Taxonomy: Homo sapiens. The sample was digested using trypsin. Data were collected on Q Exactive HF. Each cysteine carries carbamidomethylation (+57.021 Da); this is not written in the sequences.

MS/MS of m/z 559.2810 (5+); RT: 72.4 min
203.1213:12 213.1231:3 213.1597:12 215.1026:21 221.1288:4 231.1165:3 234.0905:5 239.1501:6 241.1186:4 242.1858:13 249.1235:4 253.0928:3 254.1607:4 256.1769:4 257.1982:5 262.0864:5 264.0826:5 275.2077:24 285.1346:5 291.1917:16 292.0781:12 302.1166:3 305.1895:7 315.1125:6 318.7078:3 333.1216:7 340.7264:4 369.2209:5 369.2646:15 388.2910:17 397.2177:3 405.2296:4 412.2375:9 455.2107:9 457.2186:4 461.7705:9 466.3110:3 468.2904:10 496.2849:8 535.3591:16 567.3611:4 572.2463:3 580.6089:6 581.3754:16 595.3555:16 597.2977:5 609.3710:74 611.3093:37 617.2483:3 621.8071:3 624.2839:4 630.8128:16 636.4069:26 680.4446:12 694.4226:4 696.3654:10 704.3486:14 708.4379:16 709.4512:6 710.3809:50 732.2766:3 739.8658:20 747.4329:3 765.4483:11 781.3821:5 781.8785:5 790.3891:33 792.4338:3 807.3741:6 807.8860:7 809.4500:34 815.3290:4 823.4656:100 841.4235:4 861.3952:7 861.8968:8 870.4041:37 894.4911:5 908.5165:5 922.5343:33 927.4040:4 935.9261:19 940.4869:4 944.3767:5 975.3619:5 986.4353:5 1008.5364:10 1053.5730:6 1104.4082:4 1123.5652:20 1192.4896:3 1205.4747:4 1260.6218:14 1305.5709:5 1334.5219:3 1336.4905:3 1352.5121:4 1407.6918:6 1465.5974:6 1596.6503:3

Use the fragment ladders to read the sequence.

Precursor record: m/z 559.2810 | charge 5+ | neutral mass 2791.369 Da.

From a start of water plus a proton (19.018), the y ions read from the C-terminal end:
y2 275.2077: +256.1899 = possibly K + K
y3 388.2910: +113.0833 = L/I
y4 535.3591: +147.0681 = F
y5 636.4069: +101.0478 = T
y6 765.4483: +129.0414 = E
y7 894.4911: +129.0428 = E
y8 1008.5364: +114.0453 = N
y9 1123.5652: +115.0288 = D
y10 1260.6218: +137.0566 = H
y11 1407.6918: +147.0700 = F
Difference between MH+ and the last y ion: 1384.68 = a stretch of undetermined residues

In the b series, reading runs from the N-terminus and begins at a proton (1.007):
b2 213.1597: +212.1524 = a mass that would fit L/I + V
b3 369.2646: +156.1049 = R
b4 466.3110: +97.0464 = P
b5 609.3710: +143.0600 = E(+14.02)
b6 708.4379: +99.0669 = V
b7 823.4656: +115.0277 = D
b8 922.5343: +99.0687 = V
b9 1053.5730: +131.0387 = M

Between the cleavages of b 1053.5730 and y 1407.6918, by the precursor mass: 332.12 = a stretch of undetermined residues

Putting the steps together: [gap 212.1524]RPE[+14.0157]VDVM[gap 332.12]FHDNEETFL[gap 256.1899]. This is not a full sequence. Each L may be isoleucine.

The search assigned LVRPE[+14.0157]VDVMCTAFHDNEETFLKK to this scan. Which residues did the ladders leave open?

212.1524 Da is LV, whose residues add up to 212.152.
332.12 Da is C[+57.0215]TA, whose residues add up to 332.115.
256.1899 Da is KK, whose residues add up to 256.190.
Its calculated mass is 2791.367 Da, and the precursor gives 2791.369.

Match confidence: very likely
Identified fragments:
y2 275.2077
y3 388.2910
y4 535.3591
y5 636.4069
y5 2+ 318.7078
y6 765.4483
y7 894.4911
y8 1008.5364
y9 1123.5652
y10 1260.6218
y10 2+ 630.8128
y11 1407.6918
y11 2+ 704.3486
y12 2+ 739.8658
y13 2+ 790.3891
y14 2+ 870.4041
y14 3+ 580.6089
y15 2+ 935.9261
y15 3+ 624.2839
b2 213.1597
b3 369.2646
b4 466.3110
b5 609.3710
b5 2+ 305.1895
b6 708.4379
b7 823.4656
b7 2+ 412.2375
b8 922.5343
b8 2+ 461.7705
b9 1053.5730
y2-H2O 257.1982
y6-H2O 747.4329
y10-H2O 2+ 621.8071
y13-H2O 2+ 781.3821
y13-NH3 2+ 781.8785
y14-H2O 2+ 861.3952
y14-NH3 2+ 861.8968
y15-NH3 2+ 927.4040
a5 581.3754
a6 680.4446
internal VM-CO 203.1213
internal PE[+14.0157]-CO 213.1231
internal VD 215.1026
internal TF-CO 221.1288
internal VM 231.1165
internal CT-CO 234.0905
internal PE[+14.0157] 241.1186
internal LK 242.1858
internal TF 249.1235
internal HD 253.0928
internal RP 254.1607
internal VR 256.1769
internal CT 262.0864
internal MC-CO 264.0826
internal FH 285.1346
internal MC 292.0781
internal CTA-H2O 315.1125
internal CTA 333.1216
internal RPE[+14.0157] 397.2177
internal PE[+14.0157]VD 455.2107
internal TAFH 457.2186
internal VRPE[+14.0157] 496.2849